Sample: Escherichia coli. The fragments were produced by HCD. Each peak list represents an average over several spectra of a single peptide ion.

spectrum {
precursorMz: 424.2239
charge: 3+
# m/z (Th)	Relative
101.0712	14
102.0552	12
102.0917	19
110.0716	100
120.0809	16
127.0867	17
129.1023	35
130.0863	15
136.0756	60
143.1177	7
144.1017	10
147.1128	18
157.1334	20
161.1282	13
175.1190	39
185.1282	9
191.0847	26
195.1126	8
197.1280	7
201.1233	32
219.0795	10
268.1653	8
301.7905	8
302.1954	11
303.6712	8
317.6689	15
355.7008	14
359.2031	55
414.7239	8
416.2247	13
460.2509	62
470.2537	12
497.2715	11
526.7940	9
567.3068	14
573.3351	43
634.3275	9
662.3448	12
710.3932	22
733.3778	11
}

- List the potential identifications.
  M[+15.9949]ALTQHLTPSR
Conf.: confident, 99%

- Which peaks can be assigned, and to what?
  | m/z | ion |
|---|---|
| 101.0712 | immonium Q |
| 110.0716 | immonium H |
| 157.1334 | int. AL-CO |
| 175.1190 | y(1) |
| 185.1282 | int. AL |
| 191.0847 | a(2) |
| 219.0795 | b(2) |
| 268.1653 | b(3)-CH4SO |
| 355.7008 | y(6)++ |
| 359.2031 | y(3) |
| 460.2509 | y(4) |
| 470.2537 | y(8)++ |
| 497.2715 | b(5)-CH4SO |
| 526.7940 | y(9)++ |
| 573.3351 | y(5) |
| 634.3275 | b(6)-CH4SO |
| 710.3932 | y(6) |

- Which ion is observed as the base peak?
  The peak at m/z 110.0716 comes from immonium H, that is, the immonium ion of histidine.